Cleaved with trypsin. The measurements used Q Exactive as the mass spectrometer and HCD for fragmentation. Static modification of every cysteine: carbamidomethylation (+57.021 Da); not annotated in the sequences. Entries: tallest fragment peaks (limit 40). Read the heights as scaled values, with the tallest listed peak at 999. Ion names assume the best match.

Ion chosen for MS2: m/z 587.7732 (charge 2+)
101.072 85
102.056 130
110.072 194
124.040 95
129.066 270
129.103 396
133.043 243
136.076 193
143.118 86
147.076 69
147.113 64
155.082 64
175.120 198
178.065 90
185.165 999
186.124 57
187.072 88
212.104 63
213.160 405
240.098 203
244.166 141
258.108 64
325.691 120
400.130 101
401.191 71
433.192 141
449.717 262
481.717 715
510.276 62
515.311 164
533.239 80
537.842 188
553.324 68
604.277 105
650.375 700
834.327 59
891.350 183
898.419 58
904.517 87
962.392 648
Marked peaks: y1 +K (147.113), y2 +P (244.166), y4 +CE (533.239), y5 +A (604.277), y7 +DD (834.327), y8 +G (891.350), y9 +A (962.392), b2 +LV (213.160), y1-18 (129.103), a2 (185.165), Imm-E (102.056), Imm-C(cam) (133.043)
Potential peptides:
1. LVAGDDACEPK, 90%
Share of listed intensity explained: 43%
Bond coverage: 7 of 10
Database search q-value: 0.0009
Neutral mass: 1173.532 Da
Peptide ends: one end was not made by the enzyme
Stretches of unproven order: L1-V2, C8-E9